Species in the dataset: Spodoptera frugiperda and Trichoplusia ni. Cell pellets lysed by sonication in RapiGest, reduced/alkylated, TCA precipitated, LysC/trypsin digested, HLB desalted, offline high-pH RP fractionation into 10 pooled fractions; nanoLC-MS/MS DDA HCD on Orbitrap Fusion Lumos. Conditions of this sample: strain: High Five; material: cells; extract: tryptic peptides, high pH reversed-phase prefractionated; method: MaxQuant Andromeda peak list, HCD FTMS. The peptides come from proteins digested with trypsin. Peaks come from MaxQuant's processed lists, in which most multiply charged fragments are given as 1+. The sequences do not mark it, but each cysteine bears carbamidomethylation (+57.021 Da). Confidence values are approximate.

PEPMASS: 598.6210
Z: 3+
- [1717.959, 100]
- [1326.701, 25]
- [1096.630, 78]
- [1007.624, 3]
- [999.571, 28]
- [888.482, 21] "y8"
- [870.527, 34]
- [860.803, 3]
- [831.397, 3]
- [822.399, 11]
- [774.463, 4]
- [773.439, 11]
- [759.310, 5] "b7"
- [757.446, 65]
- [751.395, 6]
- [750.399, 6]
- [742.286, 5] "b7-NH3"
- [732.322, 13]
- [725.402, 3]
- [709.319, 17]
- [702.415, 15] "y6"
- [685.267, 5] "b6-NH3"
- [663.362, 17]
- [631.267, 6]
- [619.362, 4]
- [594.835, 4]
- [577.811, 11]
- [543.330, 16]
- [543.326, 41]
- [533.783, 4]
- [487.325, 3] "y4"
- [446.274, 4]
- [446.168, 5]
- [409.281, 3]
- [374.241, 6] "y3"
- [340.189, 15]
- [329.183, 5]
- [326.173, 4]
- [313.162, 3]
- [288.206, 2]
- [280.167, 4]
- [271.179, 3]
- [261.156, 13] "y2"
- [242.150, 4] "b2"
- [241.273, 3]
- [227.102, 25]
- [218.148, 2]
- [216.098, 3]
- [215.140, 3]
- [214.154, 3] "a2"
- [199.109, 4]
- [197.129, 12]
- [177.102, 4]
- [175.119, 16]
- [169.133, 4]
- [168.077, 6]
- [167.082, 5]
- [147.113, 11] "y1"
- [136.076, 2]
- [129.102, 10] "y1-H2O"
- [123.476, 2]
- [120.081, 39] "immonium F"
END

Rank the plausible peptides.
1) QLCDNAGFDATNLLNK: high, 99%

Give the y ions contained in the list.
y1, y2, y3, y4, y6 and y8.